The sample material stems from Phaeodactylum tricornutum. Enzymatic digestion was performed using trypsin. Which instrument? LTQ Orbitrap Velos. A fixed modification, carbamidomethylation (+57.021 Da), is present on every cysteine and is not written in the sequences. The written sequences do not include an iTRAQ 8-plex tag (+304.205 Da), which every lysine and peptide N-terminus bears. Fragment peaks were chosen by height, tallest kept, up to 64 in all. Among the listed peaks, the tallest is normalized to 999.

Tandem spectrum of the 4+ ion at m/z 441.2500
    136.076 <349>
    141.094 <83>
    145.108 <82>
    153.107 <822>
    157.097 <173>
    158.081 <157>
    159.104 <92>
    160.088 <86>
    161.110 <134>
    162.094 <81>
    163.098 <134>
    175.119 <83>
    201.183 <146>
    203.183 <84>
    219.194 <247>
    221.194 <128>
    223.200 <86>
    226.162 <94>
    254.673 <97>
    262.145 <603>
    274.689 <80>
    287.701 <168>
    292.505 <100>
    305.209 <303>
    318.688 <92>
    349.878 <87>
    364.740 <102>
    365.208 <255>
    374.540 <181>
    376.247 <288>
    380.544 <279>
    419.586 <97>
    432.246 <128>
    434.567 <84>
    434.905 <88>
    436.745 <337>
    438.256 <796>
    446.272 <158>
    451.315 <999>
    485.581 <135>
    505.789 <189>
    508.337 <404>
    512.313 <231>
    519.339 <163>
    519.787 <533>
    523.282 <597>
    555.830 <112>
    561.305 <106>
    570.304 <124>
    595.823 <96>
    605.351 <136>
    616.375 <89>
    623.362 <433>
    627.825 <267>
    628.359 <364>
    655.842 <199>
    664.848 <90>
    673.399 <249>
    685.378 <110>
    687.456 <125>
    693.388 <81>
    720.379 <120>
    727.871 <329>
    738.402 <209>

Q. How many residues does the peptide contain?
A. Length: 10 residues.

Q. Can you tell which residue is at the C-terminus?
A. Lysine (K)

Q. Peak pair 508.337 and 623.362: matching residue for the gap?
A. The step is 115.025; aspartate (D) has residue mass 115.027 and matches it.

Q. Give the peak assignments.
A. 451.315 [y1 +K], 226.162 [y1^2+], 508.337 [y2 +G], 254.673 [y2^2+], 623.362 [y3 +D], 287.701 [b2^2+ +LR], 364.740 [b4^2+ +PG], 438.256 [b5^2+ +M(ox)], 519.787 [b6^2+ +Y], 570.304 [b7^2+ +T], 627.825 [b8^2+ +D], 605.351 [y3-18], 561.305 [b7-18^2+], 436.745 [precursor-18^4+], 136.076 [immonium Y], 305.209 [cleaved tag]

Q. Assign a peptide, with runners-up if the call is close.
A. LRPGM(ox)YTDGK
Estimated confidence: very high, 99%
Could also be: none

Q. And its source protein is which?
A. Uncharacterized protein (PHATR_46792, B5Y3T0), residues 241 to 250.

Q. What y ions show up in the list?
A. y1, y2 and y3.

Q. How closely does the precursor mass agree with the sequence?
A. Error +0.2 ppm vs. calculated m/z 441.2499.

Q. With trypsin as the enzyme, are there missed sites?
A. The peptide contains none.